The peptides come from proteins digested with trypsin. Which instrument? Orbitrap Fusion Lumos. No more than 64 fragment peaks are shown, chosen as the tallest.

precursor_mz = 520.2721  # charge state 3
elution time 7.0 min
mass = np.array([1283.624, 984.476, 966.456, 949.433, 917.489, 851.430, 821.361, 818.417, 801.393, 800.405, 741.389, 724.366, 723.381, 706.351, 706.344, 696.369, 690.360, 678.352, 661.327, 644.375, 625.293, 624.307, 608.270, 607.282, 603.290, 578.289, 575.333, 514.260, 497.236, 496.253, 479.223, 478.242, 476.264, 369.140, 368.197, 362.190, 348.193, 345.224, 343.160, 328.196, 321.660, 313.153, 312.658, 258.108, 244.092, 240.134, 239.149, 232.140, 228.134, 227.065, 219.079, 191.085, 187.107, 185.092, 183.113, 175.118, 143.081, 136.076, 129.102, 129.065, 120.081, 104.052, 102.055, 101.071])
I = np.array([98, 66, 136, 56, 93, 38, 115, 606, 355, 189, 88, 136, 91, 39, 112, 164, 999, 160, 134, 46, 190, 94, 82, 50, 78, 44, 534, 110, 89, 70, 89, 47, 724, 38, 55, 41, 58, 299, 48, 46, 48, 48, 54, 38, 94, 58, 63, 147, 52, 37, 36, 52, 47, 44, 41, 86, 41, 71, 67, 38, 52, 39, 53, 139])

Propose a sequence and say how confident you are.
QKQEQVQDVMLGR
Confidence: almost certain, 99%
Runners-up: none

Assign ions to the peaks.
{"175.118": "y1+", "232.140": "y2+", "345.224": "y3+", "476.264": "y4+", "575.333": "y5+", "690.360": "y6+", "818.417": "y7+", "917.489": "y8+", "514.260": "b4+", "321.660": "b5++", "741.389": "b6+", "984.476": "b8+", "328.196": "y3-NH3+", "800.405": "y7-H2O+", "801.393": "y7-NH3+", "239.149": "b2-H2O+", "240.134": "b2-NH3+", "120.081": "b2-H2O++", "496.253": "b4-H2O+", "497.236": "b4-NH3+", "624.307": "b5-H2O+", "625.293": "b5-NH3+", "312.658": "b5-H2O++", "313.153": "b5-NH3++", "723.381": "b6-H2O+", "724.366": "b6-NH3+", "362.190": "b6-H2O++", "851.430": "b7-H2O+", "966.456": "b8-H2O+", "101.071": "a1+", "228.134": "int(QV)", "244.092": "int(QD)", "258.108": "int(QE)", "343.160": "int(VQD)", "102.055": "imm E", "104.052": "imm M"}